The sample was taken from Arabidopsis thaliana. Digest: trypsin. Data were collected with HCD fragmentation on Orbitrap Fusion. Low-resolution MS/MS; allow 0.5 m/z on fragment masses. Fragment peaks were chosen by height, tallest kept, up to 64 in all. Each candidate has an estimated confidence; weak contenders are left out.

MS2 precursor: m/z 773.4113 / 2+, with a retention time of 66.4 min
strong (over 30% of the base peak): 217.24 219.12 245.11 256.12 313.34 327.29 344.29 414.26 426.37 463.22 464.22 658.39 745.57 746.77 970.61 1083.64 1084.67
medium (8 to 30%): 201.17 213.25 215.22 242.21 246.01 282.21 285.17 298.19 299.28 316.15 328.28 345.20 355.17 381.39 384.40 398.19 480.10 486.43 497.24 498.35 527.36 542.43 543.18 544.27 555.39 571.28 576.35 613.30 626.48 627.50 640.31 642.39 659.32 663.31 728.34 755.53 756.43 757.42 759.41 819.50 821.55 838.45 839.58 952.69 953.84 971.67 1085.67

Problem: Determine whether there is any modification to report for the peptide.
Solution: No, none to report.

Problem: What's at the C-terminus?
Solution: Threonine (T).

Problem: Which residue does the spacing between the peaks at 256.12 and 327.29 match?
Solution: Gap: 71.17 | Match: alanine (A) | Residue mass: 71.04

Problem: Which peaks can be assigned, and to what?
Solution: 219.12 = y2 +VT, 463.22 = y4 +PF, 576.35 = y5 +L, 256.12 = b3 +IAA, 327.29 = b4 +A, 426.37 = b5 +V, 497.24 = b6 +A, 626.48 = b7 +E, 755.53 = b8 +E, 970.61 = b10 +TN, 1083.64 = b11 +L, 201.17 = y2-H2O, 838.45 = b9-H2O, 952.69 = b10-H2O, 299.28 = a4, 971.67 = b10+i, 1084.67 = b11+i

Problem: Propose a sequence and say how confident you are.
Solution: IAAAVAEETNLPFVT (confidence 0.98)

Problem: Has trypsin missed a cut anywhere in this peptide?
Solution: Missed cleavages: none.

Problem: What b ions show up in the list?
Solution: b3, b4, b5, b6, b7, b8, b10 and b11.

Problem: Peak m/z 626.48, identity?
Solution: m/z 626.48 = b7; the first 7 residues (IAAAVAE), charge 1+.

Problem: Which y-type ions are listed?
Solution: y2, y4 and y5.